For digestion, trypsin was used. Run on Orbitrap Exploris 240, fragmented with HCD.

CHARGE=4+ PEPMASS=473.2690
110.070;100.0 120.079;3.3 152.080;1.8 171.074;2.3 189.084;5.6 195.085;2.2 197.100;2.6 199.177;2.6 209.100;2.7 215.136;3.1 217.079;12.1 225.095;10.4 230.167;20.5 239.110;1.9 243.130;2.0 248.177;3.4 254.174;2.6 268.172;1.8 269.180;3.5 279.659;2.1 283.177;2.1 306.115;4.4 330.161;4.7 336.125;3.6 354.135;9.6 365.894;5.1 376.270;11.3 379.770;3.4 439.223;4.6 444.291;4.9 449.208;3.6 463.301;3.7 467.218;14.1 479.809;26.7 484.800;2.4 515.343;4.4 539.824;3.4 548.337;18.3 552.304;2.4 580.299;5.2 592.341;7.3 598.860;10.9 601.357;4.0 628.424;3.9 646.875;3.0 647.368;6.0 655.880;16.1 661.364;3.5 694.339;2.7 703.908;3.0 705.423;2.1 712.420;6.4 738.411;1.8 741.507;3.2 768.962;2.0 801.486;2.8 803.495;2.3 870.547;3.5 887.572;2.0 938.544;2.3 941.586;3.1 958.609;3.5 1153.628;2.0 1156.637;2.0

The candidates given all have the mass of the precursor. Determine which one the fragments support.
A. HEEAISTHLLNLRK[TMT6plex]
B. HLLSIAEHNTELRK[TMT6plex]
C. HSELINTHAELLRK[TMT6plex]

Option C.

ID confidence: secure, 99%
Fragment matches:
- 376.27: y1+
- 379.77: y4++
- 887.57: y5+
- 444.29: y5++
- 958.61: y6+
- 479.81: y6++
- 548.34: y7++
- 365.89: y7+++
- 598.86: y8++
- 655.88: y9++
- 712.42: y10++
- 768.96: y11++
- 225.10: b2+
- 354.14: b3+
- 467.22: b4+
- 580.30: b5+
- 694.34: b6+
- 515.34: y2-NH3+
- 628.42: y3-NH3+
- 741.51: y4-NH3+
- 870.55: y5-NH3+
- 941.59: y6-NH3+
- 539.82: y7-NH3++
- 646.88: y9-H2O++
- 647.37: y9-NH3++
- 703.91: y10-NH3++
- 336.13: b3-H2O+
- 449.21: b4-H2O+
- 197.10: a2+
- 439.22: a4+
- 552.30: a5+
- 189.08: SE-CO internal
- 209.10: HA internal
- 215.14: EL-CO internal
- 217.08: SE internal
- 239.11: TH internal
- 243.13: EL internal
- 330.16: SEL internal
- 110.07: imm. H
- 230.17: tag ion